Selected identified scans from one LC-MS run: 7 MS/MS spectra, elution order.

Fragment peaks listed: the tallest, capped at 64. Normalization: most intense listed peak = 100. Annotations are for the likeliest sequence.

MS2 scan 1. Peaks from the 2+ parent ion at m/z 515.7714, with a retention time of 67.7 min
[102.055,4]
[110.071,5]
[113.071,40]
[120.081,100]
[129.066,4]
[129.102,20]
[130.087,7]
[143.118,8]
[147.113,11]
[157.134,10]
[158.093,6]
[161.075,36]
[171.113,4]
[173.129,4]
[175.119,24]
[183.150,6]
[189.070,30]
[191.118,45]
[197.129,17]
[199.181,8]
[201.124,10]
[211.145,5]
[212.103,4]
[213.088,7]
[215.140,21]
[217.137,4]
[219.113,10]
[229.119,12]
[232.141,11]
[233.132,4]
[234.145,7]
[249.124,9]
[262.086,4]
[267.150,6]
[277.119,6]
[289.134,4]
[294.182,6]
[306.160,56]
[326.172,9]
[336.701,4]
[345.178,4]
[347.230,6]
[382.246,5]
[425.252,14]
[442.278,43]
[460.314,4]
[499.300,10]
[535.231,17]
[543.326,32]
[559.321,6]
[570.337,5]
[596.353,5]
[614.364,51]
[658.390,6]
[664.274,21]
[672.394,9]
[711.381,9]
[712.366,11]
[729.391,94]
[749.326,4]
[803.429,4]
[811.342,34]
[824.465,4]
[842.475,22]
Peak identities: 175.12 y1, 232.14 y2, 442.28 y4, 543.33 y5, 614.36 y6, 729.39 y7, 842.48 y8, 189.07 b2, 158.09 y1-NH3, 425.25 y4-NH3, 596.35 y6-H2O, 711.38 y7-H2O, 712.37 y7-NH3, 824.47 y8-H2O, 161.08 a2
Match: GMLDATPLGR (confidence 99%)
Share of listed intensity explained: 39%
Residues whose order the peaks leave open: G1-M2, P7-L8

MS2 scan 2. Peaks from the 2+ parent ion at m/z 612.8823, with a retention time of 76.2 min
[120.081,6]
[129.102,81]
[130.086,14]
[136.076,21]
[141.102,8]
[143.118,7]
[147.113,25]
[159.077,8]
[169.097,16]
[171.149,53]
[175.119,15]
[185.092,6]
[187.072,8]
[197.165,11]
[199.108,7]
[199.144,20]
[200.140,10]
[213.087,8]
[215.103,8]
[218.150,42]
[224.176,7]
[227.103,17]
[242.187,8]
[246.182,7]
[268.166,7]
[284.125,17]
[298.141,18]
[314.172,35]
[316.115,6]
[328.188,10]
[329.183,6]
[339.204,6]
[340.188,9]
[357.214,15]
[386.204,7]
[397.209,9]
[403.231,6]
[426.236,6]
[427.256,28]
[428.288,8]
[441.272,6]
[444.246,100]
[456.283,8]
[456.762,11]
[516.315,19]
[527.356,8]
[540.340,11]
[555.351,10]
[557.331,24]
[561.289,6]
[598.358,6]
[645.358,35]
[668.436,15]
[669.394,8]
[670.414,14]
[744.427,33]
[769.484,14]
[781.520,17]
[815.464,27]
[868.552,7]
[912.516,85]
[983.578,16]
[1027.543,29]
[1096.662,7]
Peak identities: 147.11 y1, 218.15 y2, 444.25 y4, 557.33 y5, 670.41 y6, 769.48 y7, 868.55 y8, 983.58 y9, 1096.66 y10, 242.19 b2, 357.21 b3, 456.28 b4, 555.35 b5, 668.44 b6, 781.52 b7, 129.10 y1-H2O, 130.09 y1-NH3, 200.14 y2-H2O, 329.18 y3-H2O, 426.24 y4-H2O, 224.18 b2-H2O, 339.20 b3-H2O, 340.19 b3-NH3, 428.29 a4, 527.36 a5, 298.14 int. PEA, 328.19 int. LDV, 427.26 int. LDVV
Match: KLDVVILPEAK (confidence 99%)
Share of listed intensity explained: 47%
Residues whose order the peaks leave open: P8-E9
Probable co-eluting peptide: VVDPAVEIVER [z=2] - 175.12 y1, 199.14 b2, 314.17 b3, 403.23 y3, 516.32 y4, 645.36 y5, 744.43 y6, 815.46 y7, 912.52 y8, 1027.54 y9

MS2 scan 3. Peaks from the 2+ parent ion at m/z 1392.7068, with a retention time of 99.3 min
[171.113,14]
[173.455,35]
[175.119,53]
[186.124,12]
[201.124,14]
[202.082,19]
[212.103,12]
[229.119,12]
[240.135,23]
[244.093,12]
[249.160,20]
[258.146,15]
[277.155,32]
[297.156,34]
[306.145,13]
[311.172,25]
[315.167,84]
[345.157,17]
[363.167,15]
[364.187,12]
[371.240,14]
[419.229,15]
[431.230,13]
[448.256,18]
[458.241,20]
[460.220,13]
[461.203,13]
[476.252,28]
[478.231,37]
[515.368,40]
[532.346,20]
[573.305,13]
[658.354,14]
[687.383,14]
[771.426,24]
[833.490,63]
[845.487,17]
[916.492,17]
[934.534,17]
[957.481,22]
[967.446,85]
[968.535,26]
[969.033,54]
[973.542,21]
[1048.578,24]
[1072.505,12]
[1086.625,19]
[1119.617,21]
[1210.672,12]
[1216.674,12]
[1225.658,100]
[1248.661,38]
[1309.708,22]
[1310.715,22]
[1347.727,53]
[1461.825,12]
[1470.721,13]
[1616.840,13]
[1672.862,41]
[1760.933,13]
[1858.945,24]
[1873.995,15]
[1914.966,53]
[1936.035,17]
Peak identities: 175.12 y1, 515.37 y4, 845.49 y7, 973.54 y8, 1086.63 y9, 1672.86 y15, 1858.95 y16, 202.08 b2, 315.17 b3, 478.23 b4, 297.16 b3-H2O, 460.22 b4-H2O, 461.20 b4-NH3, 573.31 b5-H2O, 364.19 int. SIY
Match: NSIYLYTAWGGTNQELQNTDVLKR (confidence 90%)
Share of listed intensity explained: 27%
Residues whose order the peaks leave open: N1-S2, L5-A8, G10-E15, N18-D20, V21-K23

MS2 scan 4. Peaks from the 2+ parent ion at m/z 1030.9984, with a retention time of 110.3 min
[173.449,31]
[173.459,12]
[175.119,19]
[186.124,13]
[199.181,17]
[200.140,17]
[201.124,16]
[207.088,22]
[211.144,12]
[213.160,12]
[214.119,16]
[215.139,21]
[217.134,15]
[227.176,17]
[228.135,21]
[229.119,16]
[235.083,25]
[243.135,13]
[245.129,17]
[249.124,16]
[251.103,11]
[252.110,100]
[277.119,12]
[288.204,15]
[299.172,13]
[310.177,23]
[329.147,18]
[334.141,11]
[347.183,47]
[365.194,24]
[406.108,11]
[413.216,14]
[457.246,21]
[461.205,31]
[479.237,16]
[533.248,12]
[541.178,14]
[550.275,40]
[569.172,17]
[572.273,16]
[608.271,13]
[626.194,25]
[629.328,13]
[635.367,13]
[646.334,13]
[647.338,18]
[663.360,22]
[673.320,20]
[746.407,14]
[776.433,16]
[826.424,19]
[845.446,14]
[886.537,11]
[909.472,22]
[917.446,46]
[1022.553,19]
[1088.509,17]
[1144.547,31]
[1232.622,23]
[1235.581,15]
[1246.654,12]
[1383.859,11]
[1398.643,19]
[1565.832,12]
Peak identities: 310.18 y2, 457.25 y3, 572.27 y4, 673.32 y5, 917.45 y7, 1088.51 y9, 1235.58 y10, 1398.64 y11, 252.11 b2, 365.19 b3, 479.24 b4, 550.28 b5, 663.36 b6, 826.42 b7, 1144.55 b10, 235.08 b2-NH3, 347.18 b3-H2O, 533.25 b5-NH3, 646.33 b6-NH3, 635.37 a6, 200.14 int. NI-CO, 217.13 int. PF-CO, 228.14 int. NI, 245.13 int. PF, 249.12 int. FT, 299.17 int. INA, 413.22 int. NINA, 461.21 int. PFTD, 608.27 int. PFTDF
Match: HNINAIYFGNPFTDFYK (confidence 99%)
Share of listed intensity explained: 56%
Residues whose order the peaks leave open: H1-N2, G9-N10, P11-F12, Y16-K17

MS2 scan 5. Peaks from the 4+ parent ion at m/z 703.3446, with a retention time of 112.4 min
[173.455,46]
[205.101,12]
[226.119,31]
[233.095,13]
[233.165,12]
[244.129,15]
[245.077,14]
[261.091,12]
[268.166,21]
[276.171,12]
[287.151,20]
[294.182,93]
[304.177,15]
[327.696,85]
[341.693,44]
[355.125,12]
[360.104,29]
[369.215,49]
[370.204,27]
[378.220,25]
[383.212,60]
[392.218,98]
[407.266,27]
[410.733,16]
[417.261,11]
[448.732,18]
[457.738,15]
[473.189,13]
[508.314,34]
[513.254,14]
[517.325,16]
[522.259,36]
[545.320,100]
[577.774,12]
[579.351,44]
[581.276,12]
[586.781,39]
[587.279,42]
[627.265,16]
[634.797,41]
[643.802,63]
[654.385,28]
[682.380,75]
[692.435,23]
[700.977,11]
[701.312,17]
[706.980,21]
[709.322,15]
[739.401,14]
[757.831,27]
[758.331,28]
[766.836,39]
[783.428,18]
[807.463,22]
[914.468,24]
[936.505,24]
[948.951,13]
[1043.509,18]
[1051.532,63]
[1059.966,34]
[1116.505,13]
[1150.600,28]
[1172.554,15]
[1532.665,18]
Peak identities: 294.18 y2, 407.27 y3, 508.31 y4, 579.35 y5, 692.44 y6, 807.46 y7, 936.51 y8, 1051.53 y9, 1150.60 y10, 948.95 y16 2+, 304.18 b2, 417.26 b3, 545.32 b4, 682.38 b5, 341.69 b5 2+, 783.43 b6, 392.22 b6 2+, 914.47 b7, 457.74 b7 2+, 1043.51 b8, 522.26 b8 2+, 1172.55 b9, 586.78 b9 2+, 643.80 b10 2+, 709.32 b11 2+, 1532.67 b12, 766.84 b12 2+, 587.28 b14 3+, 1059.97 b17 2+, 706.98 b17 3+, 1116.51 b18 2+, 276.17 y2-H2O, 287.15 b2-NH3, 383.21 b6-H2O 2+, 448.73 b7-H2O 2+, 513.25 b8-H2O 2+, 577.77 b9-H2O 2+, 634.80 b10-H2O 2+, 757.83 b12-H2O 2+, 517.33 a4, 654.39 a5, 205.10 int. TM-CO, 233.10 int. TM, 244.13 int. DK, 245.08 int. DE, 261.09 int. ME, 360.10 int. DED, 473.19 int. DEDI, 758.33 b12-H2O 2+ M+1
Match: FRIQHTMEENMDKVDEDIATLFK (confidence 99%)
Share of listed intensity explained: 79%
Residues whose order the peaks leave open: F1-R2, F22-K23

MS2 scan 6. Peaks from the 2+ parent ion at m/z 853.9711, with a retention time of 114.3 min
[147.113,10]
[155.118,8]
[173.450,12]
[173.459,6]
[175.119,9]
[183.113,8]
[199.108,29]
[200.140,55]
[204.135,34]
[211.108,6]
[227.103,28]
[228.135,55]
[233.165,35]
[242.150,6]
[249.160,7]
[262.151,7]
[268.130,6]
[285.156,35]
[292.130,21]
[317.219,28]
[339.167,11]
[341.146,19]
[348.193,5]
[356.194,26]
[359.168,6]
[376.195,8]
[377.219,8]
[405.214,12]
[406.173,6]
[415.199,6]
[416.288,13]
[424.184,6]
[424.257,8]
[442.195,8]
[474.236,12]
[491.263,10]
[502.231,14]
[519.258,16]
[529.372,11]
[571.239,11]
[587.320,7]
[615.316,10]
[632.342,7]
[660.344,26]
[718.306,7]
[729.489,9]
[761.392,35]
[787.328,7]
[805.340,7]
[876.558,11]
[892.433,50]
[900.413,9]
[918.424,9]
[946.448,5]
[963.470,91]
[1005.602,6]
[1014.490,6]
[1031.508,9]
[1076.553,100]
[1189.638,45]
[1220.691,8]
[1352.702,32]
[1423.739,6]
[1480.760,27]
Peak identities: 147.11 y1, 204.14 y2, 317.22 y3, 416.29 y4, 529.37 y5, 729.49 y7, 876.56 y8, 1005.60 y9, 1220.69 y11, 233.17 a2
Match: FIPENTEFSILVIGK (confidence 90%)
Share of listed intensity explained: 14%
Residues whose order the peaks leave open: F1-E4, N5-T6, S9-I10

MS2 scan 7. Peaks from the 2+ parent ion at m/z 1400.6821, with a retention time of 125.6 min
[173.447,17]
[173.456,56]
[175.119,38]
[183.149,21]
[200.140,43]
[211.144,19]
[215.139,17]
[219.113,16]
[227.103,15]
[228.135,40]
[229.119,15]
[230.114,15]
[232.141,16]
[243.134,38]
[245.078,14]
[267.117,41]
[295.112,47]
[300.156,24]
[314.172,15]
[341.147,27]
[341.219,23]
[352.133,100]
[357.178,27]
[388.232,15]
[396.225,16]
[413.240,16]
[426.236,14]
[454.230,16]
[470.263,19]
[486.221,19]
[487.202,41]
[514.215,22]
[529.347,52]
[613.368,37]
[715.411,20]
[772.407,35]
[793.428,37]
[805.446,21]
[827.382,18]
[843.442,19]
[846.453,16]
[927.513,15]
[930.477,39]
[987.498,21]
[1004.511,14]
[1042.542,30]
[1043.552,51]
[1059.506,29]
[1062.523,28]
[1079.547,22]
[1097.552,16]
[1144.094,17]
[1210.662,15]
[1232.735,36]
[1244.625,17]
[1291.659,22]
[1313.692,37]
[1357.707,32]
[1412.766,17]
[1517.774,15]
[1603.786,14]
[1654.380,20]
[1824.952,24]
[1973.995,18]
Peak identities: 175.12 y1, 529.35 y5, 715.41 y7, 846.45 y8, 1097.55 y10, 1244.63 y11, 1357.71 y12, 1974.00 y18, 987.50 y18 2+, 1079.55 y20 2+, 295.11 b2, 352.13 b3, 827.38 b7, 267.12 a2, 300.16 int. ADI
Match: YMGYKPSPLSGFDLFNHMADIVAAR (confidence 90%)
Share of listed intensity explained: 29%
Residues whose order the peaks leave open: Y1-M2, Y4-K5, P6-S7, P8-D13, N16-H17, A19-D20, I21-A24

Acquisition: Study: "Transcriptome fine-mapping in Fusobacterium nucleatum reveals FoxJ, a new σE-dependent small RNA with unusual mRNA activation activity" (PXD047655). Species sampled: Fusobacterium nucleatum subsp. nucleatum ATCC 23726. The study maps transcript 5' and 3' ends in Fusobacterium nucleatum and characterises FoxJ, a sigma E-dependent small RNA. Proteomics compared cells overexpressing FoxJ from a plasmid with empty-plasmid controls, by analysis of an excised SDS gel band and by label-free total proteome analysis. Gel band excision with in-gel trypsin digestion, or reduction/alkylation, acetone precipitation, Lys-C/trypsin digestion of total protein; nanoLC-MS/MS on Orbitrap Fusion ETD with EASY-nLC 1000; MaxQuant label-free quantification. Experimental condition: strain: ATCC 23726; material: cells; genome: NZ_CP028109.1. Digest: trypsin. Recorded with HCD fragmentation (instrument: Orbitrap Fusion).